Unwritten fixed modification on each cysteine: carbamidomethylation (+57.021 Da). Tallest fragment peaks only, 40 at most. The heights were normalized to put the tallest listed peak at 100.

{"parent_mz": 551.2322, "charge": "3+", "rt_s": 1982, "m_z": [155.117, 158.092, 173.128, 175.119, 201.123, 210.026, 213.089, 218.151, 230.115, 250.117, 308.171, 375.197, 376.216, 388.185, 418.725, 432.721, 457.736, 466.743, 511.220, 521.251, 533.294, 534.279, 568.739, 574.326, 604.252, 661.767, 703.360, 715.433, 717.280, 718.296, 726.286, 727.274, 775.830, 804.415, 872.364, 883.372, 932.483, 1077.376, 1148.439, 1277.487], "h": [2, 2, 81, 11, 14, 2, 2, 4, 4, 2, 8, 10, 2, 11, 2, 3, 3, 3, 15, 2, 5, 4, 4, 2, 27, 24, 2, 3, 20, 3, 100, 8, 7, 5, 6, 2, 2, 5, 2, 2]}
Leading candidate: TVEDADMDREDAER
Reliability: confident
Calculated mass: 1650.6791 Da | Error: -2.6 ppm | Share of listed intensity explained: 78% | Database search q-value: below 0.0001 | Neutral mass: 1650.675 Da | Order not shown by the fragments: M7-D8, R9-D11, A12-E13
Interpreted peaks: 175.119 -> y1, 375.197 -> y3, 388.185 -> y6++, 511.220 -> y8++, 568.739 -> y9++, 604.252 -> y10++, 661.767 -> y11++, 726.286 -> y12++, 775.830 -> y13++, 201.123 -> b2, 1277.487 -> b11, 158.092 -> y1-NH3, 717.280 -> y12-H2O++, 173.128 -> a2

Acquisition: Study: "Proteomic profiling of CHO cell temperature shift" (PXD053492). The origin of the sample is Cricetulus griseus. Conditions of this sample: strain: CHO-K1 (monoclonal antibody producing); material: cells; medium: SFM-II; treatment: 37 °C (no shift). The proteins underwent trypsin digestion. These are HCD spectra acquired on Orbitrap Eclipse.